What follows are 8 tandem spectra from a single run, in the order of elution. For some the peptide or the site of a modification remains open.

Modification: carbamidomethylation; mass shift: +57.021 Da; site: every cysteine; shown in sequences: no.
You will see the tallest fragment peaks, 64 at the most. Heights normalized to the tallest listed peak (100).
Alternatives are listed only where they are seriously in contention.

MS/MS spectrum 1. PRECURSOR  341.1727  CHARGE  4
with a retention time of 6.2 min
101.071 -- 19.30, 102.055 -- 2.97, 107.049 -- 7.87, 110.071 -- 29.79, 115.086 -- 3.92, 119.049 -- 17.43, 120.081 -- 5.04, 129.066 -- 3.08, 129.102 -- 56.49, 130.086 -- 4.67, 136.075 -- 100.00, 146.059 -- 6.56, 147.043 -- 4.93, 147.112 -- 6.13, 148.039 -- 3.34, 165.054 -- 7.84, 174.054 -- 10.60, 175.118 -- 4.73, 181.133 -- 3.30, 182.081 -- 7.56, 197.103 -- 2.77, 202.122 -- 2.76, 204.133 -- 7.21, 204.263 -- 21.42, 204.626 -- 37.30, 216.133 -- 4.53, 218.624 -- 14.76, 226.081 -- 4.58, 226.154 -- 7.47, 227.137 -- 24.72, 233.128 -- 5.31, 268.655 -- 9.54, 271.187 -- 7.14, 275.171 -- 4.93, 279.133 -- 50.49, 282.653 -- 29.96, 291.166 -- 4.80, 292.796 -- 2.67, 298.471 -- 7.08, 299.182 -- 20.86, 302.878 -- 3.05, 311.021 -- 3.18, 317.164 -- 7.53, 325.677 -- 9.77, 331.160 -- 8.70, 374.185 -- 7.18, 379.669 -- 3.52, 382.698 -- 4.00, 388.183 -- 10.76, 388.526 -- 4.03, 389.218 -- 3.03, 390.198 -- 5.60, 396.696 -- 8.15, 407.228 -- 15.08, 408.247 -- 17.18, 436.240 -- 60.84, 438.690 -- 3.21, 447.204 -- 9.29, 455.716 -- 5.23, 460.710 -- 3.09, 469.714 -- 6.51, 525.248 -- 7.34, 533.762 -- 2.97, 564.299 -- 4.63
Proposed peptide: R[Dimethyl]GGHQNNYKPY, probable
Chemical formula: C60H88N20O17
Precursor mass error: -1.4 ppm
Organism: Mus musculus
Measured neutral mass: 1360.662 Da
Peak assignments: 182.081 [y(1)], 279.133 [y(2)], 407.228 [y(3)], 299.182 [b(3)], 436.240 [b(4)], 218.624 [b(4)^2], 564.299 [b(5)], 282.653 [b(5)^2], 396.696 [b(7)^2], 389.218 [y(3)-18], 390.198 [y(3)-17], 331.160 [b(6)-17^2], 388.183 [b(7)-17^2], 469.714 [b(8)-17^2], 533.762 [b(9)-17^2], 271.187 [a(3)], 408.247 [a(4)], 226.154 [int KP], 101.071 [Imm-Q], 110.071 [Imm-H], 136.075 [Imm-Y]

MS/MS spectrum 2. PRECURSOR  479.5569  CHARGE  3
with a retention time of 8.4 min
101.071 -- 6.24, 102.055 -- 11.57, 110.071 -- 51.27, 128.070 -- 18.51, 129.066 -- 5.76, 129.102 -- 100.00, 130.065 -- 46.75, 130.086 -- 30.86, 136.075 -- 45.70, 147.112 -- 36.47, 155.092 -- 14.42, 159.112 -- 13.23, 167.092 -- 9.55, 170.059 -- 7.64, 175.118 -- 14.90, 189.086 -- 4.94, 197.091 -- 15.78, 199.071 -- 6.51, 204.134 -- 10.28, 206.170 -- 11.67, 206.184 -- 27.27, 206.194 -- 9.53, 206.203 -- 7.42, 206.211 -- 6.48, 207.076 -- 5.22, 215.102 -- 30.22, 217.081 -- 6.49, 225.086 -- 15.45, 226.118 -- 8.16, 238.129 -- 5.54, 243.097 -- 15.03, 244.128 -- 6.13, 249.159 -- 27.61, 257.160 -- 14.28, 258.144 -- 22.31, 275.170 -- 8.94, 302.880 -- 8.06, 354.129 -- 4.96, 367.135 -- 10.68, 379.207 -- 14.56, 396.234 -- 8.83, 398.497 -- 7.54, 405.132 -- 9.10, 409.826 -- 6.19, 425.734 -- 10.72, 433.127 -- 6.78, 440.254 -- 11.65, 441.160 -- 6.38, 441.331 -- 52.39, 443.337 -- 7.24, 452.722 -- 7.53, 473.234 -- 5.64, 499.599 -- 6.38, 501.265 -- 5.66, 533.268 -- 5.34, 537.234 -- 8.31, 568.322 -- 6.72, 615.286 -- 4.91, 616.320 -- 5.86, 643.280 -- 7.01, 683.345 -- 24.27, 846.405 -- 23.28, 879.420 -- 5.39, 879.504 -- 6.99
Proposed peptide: [Delta:H(2)C(2)]-ESESVDKVM[Oxidation]DQK, probable
Precursor mass error: -0.8 ppm
Organism: Mus musculus
Measured neutral mass: 1435.649 Da
Peak assignments: 147.112 [y(1)], 275.170 [y(2)], 537.234 [y(4)], 879.420 [y(7)], 533.268 [y(9)^2], 243.097 [b(2)], 129.102 [y(1)-18], 130.086 [y(1)-17], 257.160 [y(2)-18], 258.144 [y(2)-17], 473.234 [y(4)-64], 501.265 [y(9)-64^2], 225.086 [b(2)-18], 354.129 [b(3)-18], 441.160 [b(4)-18], 128.070 [a(1)], 215.102 [a(2)], 101.071 [Imm-Q], 102.055 [Imm-E]

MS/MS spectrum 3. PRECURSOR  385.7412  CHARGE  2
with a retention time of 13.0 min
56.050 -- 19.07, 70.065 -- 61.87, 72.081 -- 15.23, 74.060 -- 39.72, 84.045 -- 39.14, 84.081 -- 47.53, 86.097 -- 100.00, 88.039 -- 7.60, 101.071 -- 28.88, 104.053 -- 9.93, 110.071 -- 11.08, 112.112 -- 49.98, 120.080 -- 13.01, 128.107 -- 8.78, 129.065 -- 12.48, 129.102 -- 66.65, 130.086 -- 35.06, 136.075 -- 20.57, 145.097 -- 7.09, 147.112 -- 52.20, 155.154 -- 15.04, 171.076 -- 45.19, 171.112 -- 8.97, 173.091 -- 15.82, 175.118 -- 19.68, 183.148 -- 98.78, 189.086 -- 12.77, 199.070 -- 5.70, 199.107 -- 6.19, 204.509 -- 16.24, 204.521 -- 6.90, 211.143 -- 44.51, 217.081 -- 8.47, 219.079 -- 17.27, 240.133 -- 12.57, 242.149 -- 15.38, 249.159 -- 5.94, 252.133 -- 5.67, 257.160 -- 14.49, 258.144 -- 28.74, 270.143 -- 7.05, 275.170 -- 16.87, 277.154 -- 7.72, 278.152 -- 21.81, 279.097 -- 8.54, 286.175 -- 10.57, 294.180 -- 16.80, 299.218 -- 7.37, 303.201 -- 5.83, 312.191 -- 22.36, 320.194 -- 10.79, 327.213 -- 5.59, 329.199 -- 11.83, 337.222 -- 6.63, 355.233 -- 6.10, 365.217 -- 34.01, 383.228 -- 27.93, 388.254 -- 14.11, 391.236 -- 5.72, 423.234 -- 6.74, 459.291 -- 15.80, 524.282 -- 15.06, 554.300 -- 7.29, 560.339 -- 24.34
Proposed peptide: [Delta:H(2)C(2)]-LATALQK, probable
Precursor mass error: -2.5 ppm
Measured neutral mass: 769.468 Da
Peak assignments: 147.112 [y(1)], 275.170 [y(2)], 388.254 [y(3)], 459.291 [y(4)], 560.339 [y(5)], 211.143 [b(2)], 312.191 [b(3)], 383.228 [b(4)], 129.102 [y(1)-18], 130.086 [y(1)-17], 257.160 [y(2)-18], 258.144 [y(2)-17], 294.180 [b(3)-18], 365.217 [b(4)-18], 112.112 [a(1)], 183.148 [a(2)], 355.233 [a(4)], 145.097 [int AT-28], 173.091 [int AT], 242.149 [int LQ], 286.175 [int TAL], 74.060 [Imm-T], 84.045 [Imm-Q-17], 84.081 [Imm-K-17], 86.097 [Imm-L/I], 101.071 [Imm-Q]

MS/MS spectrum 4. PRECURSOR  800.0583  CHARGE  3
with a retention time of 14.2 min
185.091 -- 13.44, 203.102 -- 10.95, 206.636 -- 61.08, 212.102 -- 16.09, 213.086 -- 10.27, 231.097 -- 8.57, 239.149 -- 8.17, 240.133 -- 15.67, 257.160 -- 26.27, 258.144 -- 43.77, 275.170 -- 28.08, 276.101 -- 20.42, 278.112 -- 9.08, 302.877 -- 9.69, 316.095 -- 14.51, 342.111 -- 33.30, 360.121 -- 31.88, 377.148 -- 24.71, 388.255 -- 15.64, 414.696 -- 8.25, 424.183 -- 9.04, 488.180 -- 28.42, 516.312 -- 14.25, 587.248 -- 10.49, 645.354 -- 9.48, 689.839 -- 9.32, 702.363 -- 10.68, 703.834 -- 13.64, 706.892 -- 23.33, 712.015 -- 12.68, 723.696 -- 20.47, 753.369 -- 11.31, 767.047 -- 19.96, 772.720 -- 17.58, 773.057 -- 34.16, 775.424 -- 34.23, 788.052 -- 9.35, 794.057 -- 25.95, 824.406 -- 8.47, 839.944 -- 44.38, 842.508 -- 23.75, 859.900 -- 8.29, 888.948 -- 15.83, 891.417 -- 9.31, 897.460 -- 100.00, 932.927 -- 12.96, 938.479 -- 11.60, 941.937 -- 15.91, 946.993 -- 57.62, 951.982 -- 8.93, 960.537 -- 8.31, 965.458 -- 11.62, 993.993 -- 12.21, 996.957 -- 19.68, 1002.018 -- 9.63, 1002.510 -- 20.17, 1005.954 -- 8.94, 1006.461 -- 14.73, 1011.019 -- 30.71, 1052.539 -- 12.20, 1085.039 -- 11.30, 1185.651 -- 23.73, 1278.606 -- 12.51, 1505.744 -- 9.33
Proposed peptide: Q[Deamidated]TM[Oxidation]QVDEHARPQTTLEQLQK, probable or QTM[Oxidation]Q[Deamidated]VDEHARPQTTLEQLQK, unlikely
The peaks do not settle the modification site.
Chemical formula: C99H164N30O37S
Precursor mass error: -2.7 ppm
Organism: Mus musculus
Measured neutral mass: 2397.153 Da
Peak assignments under the best match: 275.170 [y(2)], 388.255 [y(3)], 516.312 [y(4)], 645.354 [y(5)], 960.537 [y(8)], 1185.651 [y(10)], 706.892 [y(12)^2], 775.424 [y(13)^2], 839.944 [y(14)^2], 897.460 [y(15)^2], 946.993 [y(16)^2], 1011.019 [y(17)^2], 231.097 [b(2)], 941.937 [b(16)^2], 1005.954 [b(17)^2], 257.160 [y(2)-18], 258.144 [y(2)-17], 888.948 [y(15)-17^2], 938.479 [y(16)-17^2], 1002.018 [y(17)-18^2], 1002.510 [y(17)-17^2], 213.086 [b(2)-18], 360.121 [b(3)-18], 488.180 [b(4)-18], 587.248 [b(5)-18], 932.927 [b(16)-18^2], 996.957 [b(17)-18^2], 203.102 [a(2)], 794.057 [parent-18^3], 276.101 [int M[Oxidation]Q], 377.148 [int TM[Oxidation]Q], 1006.461 [b(17)^2 iso1]

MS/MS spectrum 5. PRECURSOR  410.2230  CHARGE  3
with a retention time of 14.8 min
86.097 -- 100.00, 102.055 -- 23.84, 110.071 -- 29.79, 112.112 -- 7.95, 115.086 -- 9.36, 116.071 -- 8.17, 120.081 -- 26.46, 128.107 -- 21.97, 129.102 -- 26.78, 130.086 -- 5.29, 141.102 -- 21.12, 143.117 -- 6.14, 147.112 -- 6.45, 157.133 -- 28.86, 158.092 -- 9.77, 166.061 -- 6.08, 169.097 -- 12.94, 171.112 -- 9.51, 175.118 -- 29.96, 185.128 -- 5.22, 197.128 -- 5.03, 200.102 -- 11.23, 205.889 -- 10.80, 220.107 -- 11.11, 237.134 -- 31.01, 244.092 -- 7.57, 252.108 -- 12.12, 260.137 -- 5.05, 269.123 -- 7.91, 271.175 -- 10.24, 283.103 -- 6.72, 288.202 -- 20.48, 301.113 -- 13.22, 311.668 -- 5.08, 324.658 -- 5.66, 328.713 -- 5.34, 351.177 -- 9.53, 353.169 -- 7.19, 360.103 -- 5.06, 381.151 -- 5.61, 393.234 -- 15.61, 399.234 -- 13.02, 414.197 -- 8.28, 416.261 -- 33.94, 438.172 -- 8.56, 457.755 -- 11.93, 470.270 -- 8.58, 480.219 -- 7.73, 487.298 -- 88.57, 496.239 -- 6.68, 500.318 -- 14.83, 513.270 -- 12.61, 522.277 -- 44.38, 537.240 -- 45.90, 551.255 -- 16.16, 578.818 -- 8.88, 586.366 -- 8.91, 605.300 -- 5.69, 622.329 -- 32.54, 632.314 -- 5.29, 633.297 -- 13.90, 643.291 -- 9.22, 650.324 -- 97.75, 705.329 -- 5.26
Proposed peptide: [Acetyl]-LKDDEVAQLR, likely or LK[Acetyl]DDEVAQLR, unlikely
The peaks do not settle the modification site.
Organism: Mus musculus
Measured neutral mass: 1227.647 Da
Peak assignments under the best match: 175.118 [y(1)], 288.202 [y(2)], 416.261 [y(3)], 487.298 [y(4)], 586.366 [y(5)], 643.291 [b(5)], 158.092 [y(1)-17], 271.175 [y(2)-17], 399.234 [y(3)-17], 470.270 [y(4)-17], 496.239 [b(4)-18], 128.107 [a(1)], 360.103 [int DDE], 86.097 [Imm-L/I], 102.055 [Imm-E]

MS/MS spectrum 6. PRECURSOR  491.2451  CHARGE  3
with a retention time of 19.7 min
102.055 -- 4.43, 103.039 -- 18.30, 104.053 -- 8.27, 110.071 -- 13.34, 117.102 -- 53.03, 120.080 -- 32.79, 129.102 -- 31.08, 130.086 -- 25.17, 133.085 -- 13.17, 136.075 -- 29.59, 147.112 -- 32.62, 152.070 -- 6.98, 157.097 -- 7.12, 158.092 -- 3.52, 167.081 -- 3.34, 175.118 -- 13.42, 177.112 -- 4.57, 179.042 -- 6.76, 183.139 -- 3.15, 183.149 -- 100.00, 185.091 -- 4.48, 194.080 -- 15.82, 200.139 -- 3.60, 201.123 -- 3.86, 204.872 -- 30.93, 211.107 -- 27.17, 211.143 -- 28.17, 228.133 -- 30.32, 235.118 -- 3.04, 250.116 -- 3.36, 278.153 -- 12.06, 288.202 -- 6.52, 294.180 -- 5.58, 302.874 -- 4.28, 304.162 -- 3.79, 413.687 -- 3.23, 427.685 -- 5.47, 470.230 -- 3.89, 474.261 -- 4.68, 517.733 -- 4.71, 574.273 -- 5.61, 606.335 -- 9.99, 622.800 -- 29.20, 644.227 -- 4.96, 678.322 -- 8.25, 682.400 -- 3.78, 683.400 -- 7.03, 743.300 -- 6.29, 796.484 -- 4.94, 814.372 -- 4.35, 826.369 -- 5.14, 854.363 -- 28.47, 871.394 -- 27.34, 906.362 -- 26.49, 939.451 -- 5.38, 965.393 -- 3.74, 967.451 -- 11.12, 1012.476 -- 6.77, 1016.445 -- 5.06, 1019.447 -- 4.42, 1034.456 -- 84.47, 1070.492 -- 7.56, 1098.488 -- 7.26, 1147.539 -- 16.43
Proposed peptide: VQPIYGGTNEIMK plus a sodium ion in place of a proton (+21.982 Da), site not determined, probable
Organism: Mus musculus
Measured neutral mass: 1470.713 Da
Peak assignments: 147.112 [y(1)], 278.153 [y(2)], 814.372 [y(7)], 871.394 [y(8)], 1034.456 [y(9)], 517.733 [y(9)^2], 1147.539 [y(10)], 574.273 [y(10)^2], 622.800 [y(11)^2], 228.133 [b(2)], 129.102 [y(1)-18], 130.086 [y(1)-17], 854.363 [y(8)-17], 427.685 [y(8)-17^2], 1016.445 [y(9)-18], 678.322 [y(12)-17^2], 211.107 [b(2)-17], 200.139 [a(2)], 183.149 [int PI-28], 211.143 [int PI], 104.053 [Imm-M], 136.075 [Imm-Y]

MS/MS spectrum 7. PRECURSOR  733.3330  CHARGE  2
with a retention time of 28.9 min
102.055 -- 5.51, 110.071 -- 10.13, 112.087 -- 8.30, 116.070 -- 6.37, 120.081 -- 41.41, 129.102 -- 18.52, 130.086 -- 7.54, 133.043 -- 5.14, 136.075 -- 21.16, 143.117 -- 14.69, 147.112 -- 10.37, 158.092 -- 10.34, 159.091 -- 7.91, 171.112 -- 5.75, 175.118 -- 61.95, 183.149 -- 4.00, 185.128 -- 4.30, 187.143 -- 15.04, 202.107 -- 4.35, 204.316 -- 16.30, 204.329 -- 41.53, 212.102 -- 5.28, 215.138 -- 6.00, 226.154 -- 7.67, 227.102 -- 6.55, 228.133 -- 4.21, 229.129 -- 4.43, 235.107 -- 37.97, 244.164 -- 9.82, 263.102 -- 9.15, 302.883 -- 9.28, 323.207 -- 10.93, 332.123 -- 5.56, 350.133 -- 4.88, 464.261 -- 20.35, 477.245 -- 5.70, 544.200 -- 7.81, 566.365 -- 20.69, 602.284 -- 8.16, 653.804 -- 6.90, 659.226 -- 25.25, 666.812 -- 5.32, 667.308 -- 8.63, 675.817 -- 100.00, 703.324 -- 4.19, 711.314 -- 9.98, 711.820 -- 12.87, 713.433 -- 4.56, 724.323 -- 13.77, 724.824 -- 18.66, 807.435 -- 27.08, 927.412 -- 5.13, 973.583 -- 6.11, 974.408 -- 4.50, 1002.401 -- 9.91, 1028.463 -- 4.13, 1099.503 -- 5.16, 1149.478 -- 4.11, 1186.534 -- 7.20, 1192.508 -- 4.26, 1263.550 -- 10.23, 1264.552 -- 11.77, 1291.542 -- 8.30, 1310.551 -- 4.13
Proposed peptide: no confident match
Measured neutral mass: 1464.651 Da

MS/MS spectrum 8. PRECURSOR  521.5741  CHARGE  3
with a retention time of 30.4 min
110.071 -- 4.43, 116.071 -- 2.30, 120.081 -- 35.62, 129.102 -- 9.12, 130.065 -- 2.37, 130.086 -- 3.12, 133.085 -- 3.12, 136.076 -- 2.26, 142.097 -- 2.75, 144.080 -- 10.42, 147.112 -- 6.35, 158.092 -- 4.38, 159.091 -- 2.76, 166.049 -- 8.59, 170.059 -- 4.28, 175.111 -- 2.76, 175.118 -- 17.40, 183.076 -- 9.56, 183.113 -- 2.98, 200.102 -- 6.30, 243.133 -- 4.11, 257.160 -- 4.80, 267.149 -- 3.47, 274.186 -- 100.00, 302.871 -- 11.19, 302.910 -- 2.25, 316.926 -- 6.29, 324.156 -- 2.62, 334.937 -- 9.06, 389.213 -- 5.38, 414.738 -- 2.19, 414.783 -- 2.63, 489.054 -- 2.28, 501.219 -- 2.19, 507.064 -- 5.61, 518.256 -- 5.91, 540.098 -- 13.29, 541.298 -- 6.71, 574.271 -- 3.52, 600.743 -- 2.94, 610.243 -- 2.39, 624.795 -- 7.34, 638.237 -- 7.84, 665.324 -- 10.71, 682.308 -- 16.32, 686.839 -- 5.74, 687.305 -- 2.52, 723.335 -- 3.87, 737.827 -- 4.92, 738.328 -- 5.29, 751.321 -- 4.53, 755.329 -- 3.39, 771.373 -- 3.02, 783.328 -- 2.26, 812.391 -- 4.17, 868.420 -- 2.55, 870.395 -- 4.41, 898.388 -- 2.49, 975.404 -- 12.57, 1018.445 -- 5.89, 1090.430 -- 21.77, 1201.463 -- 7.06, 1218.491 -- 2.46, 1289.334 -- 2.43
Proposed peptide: AQDTAELFFEDVR with a sodium ion in place of a proton (+21.982 Da) (unlocalised), probable
Organism: Mus musculus
Measured neutral mass: 1561.700 Da
Peak assignments: 175.118 [y(1)], 274.186 [y(2)], 389.213 [y(3)], 518.256 [y(4)], 665.324 [y(5)], 812.391 [y(6)], 574.271 [y(9)^2], 624.795 [y(10)^2], 682.308 [y(11)^2], 200.102 [b(2)], 638.237 [b(6)], 751.321 [b(7)], 898.388 [b(8)], 158.092 [y(1)-17], 257.160 [y(2)-17], 324.156 [y(5)-18^2], 737.827 [y(12)-17^2], 183.076 [b(2)-17], 610.243 [a(6)], 870.395 [a(8)], 120.081 [Imm-F], 738.328 [y(12)-17^2 iso1]

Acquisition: This one is from Mus musculus. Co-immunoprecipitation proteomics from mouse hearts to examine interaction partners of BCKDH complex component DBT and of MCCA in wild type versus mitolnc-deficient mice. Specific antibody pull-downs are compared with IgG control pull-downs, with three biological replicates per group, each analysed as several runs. Sample conditions: genotype: wild type; treatment: anti-MCCA antibody pull-down. The proteins had been digested by trypsin. Mass spectrometer: Q Exactive. Fragmentation method: HCD.